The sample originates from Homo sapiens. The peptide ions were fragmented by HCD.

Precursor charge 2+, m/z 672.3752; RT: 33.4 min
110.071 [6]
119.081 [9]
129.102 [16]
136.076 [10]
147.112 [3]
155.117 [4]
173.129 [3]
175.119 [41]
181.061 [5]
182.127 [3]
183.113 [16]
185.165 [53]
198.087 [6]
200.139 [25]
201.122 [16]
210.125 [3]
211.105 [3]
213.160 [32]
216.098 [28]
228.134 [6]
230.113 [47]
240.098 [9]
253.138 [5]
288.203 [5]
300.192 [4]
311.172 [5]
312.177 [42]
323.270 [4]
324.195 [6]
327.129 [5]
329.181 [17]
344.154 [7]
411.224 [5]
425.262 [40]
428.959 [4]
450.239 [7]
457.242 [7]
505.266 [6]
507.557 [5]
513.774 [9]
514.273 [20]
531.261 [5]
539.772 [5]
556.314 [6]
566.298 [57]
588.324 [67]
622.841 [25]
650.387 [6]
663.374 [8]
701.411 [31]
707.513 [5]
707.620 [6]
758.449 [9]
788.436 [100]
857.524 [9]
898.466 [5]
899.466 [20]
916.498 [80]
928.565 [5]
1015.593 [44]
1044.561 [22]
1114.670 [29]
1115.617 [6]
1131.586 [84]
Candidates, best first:
1) VLSQQSLYLHR 0.99
Molecular formula: C60H98N18O17 | Matched intensity: 74% | Backbone bonds with an ion: 10 of 10
Peak annotations:
m/z 110.071: imm. H
m/z 136.076: imm. Y
m/z 173.129: int. LS-CO
m/z 175.119: y1
m/z 183.113: int. LS-H2O
m/z 185.165: a2
m/z 198.087: int. SQ-H2O
m/z 201.122: int. LS
m/z 213.160: b2
m/z 216.098: int. SQ
m/z 300.192: b3
m/z 311.172: int. LSQ-H2O
m/z 312.177: y2
m/z 329.181: int. LSQ
m/z 344.154: int. SQQ
m/z 411.224: b4-NH3
m/z 425.262: y3
m/z 450.239: y7-NH3++
m/z 457.242: int. LSQQ
m/z 513.774: y8-H2O++
m/z 514.273: y8-NH3++
m/z 556.314: b5
m/z 566.298: y9++
m/z 588.324: y4
m/z 622.841: y10++
m/z 663.374: precursor-H2O++
m/z 701.411: y5
m/z 788.436: y6
m/z 899.466: y7-NH3
m/z 916.498: y7
m/z 1044.561: y8
m/z 1131.586: y9